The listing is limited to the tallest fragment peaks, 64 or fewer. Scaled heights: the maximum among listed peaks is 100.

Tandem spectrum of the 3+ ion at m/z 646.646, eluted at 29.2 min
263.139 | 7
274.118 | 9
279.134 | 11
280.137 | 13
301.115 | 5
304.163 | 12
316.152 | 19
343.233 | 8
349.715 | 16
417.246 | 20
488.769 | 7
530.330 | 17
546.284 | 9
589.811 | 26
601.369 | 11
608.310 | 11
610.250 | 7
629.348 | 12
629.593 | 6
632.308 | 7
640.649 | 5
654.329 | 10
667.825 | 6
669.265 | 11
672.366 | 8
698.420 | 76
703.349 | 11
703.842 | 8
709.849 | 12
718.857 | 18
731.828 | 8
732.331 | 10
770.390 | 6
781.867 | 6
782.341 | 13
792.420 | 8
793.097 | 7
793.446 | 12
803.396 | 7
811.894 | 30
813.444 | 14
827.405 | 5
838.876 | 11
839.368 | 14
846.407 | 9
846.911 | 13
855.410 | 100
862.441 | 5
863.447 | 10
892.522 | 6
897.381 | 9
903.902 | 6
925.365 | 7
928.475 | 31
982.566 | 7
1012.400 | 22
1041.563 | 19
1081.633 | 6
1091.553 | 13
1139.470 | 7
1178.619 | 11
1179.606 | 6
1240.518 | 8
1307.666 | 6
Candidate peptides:
- DLSWEEHLDDPALIER [confident]
Modifications: none
Elemental formula: C85H128N22O30
Theoretical neutral mass: 1936.9167 Da
Share of listed intensity explained: 59%
From protein: Helicase HerA central domain-containing protein (MXAN_1591, Q1DBY0)
Organism: Myxococcus xanthus
Stretches of unproven order: D1-L2, E15-R16
Fragment assignments:
263.139 | 7 [?]
274.118 | 9 [int. SW]
279.134 | 11 [?]
280.137 | 13 [?]
301.115 | 5 [?]
304.163 | 12 [y2+]
316.152 | 19 [b3+]
343.233 | 8 [?]
349.715 | 16 [y6++]
417.246 | 20 [y3+]
488.769 | 7 [?]
530.330 | 17 [y4+]
546.284 | 9 [?]
589.811 | 26 [y10++]
601.369 | 11 [y5+]
608.310 | 11 [?]
610.250 | 7 [?]
629.348 | 12 [?]
629.593 | 6 [?]
632.308 | 7 [?]
640.649 | 5 [parent-H2O+++]
654.329 | 10 [y11++]
667.825 | 6 [?]
669.265 | 11 [?]
672.366 | 8 [?]
698.420 | 76 [y6+]
703.349 | 11 [?]
703.842 | 8 [?]
709.849 | 12 [y12-H2O++]
718.857 | 18 [y12++]
731.828 | 8 [?]
732.331 | 10 [?]
770.390 | 6 [?]
781.867 | 6 [?]
782.341 | 13 [?]
792.420 | 8 [?]
793.097 | 7 [?]
793.446 | 12 [?]
803.396 | 7 [?]
811.894 | 30 [y13++]
813.444 | 14 [y7+]
827.405 | 5 [?]
838.876 | 11 [?]
839.368 | 14 [?]
846.407 | 9 [y14-H2O++]
846.911 | 13 [y14-H2O++ iso1]
855.410 | 100 [y14++]
862.441 | 5 [?]
863.447 | 10 [?]
892.522 | 6 [?]
897.381 | 9 [b7+]
903.902 | 6 [?]
925.365 | 7 [?]
928.475 | 31 [y8+]
982.566 | 7 [?]
1012.400 | 22 [?]
1041.563 | 19 [y9+]
1081.633 | 6 [?]
1091.553 | 13 [?]
1139.470 | 7 [?]
1178.619 | 11 [y10+]
1179.606 | 6 [?]
1240.518 | 8 [b10+]
1307.666 | 6 [y11+]

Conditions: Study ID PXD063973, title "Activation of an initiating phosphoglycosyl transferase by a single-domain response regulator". Material from Myxococcus xanthus DK 1622 was analysed. Recorded for this sample: strain: DK1622 background; material: cells. Protein digestion was performed with trypsin. Acquisition details: instrument Orbitrap Exploris 480, fragmentation HCD.